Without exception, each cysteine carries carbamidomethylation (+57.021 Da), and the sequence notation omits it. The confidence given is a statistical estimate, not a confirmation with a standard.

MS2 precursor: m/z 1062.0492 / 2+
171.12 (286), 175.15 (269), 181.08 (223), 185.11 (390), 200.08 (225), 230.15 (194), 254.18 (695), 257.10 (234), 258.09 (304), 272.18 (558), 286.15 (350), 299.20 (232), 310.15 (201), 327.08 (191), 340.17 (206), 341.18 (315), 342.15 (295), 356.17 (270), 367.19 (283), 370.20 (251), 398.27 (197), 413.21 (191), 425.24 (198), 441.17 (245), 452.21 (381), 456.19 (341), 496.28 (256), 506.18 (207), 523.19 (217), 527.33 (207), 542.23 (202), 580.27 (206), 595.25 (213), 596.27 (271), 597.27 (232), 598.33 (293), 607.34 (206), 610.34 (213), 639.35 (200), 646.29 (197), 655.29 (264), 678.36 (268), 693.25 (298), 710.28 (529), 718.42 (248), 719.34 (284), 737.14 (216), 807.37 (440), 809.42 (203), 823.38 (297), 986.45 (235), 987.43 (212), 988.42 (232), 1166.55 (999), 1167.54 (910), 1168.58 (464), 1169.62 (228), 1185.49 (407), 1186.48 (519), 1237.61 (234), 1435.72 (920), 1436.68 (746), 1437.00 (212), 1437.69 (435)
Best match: VWAQGIVAIGAAYLNNGDYK, 99%
Chemical formula: C98H147N25O28
Precursor mass error: -0.4 ppm
Share of listed intensity explained: 20%
Source protein: Phosphoribosyl-AMP cyclohydrolase (Tery_2918, Q110I9)
Observed mass: 2122.084 Da
Peaks accounted for: 258.09 is a2; 286.15 is b2; 310.15 is y2; 425.24 is y3; 542.23 is b5; 596.27 is y5; 655.29 is b6; 693.25 is y6-NH3; 710.28 is y6; 807.37 is b8-H2O; 823.38 is y7; 986.45 is y8; 1185.49 is y11

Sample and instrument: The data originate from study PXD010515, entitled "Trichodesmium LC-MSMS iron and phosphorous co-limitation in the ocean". This one is from Trichodesmium erythraeum IMS101. Digestion of the proteins employed trypsin. Acquisition was done on Orbitrap Fusion. Fragment masses are of low resolution, good to about 0.5 m/z.